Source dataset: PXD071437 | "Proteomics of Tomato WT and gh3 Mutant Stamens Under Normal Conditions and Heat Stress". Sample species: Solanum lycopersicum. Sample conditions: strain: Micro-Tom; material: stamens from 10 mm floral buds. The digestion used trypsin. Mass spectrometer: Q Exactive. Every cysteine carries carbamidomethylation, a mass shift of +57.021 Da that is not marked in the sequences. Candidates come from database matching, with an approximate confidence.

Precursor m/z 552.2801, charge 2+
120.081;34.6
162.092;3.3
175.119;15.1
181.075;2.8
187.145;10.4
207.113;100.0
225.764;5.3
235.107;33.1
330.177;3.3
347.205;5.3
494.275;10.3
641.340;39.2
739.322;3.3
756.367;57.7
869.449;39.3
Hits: {"SFIDFFATR": "very high, 99%"}
Mods: none
Elemental formula: C53H74N12O14
Calculated mass: 1102.5447 Da
Share of listed intensity explained: 93%
Cleavages seen: 6 of 8
From protein: GLYCOALKALOID METABOLISM 4 (GAME4, A0A3Q7J325)
Residues: 70-78
Taxon: Solanum lycopersicum
Precursor neutral mass: 1102.546 Da
Order taken from the database: S1-F2, A7-T8
Labelled peaks:
imm F	120.081
y1	175.119
a2	207.113
b2	235.107
b3-H2O	330.177
y3	347.205
y4	494.275
y5	641.340
y6	756.367
y7	869.449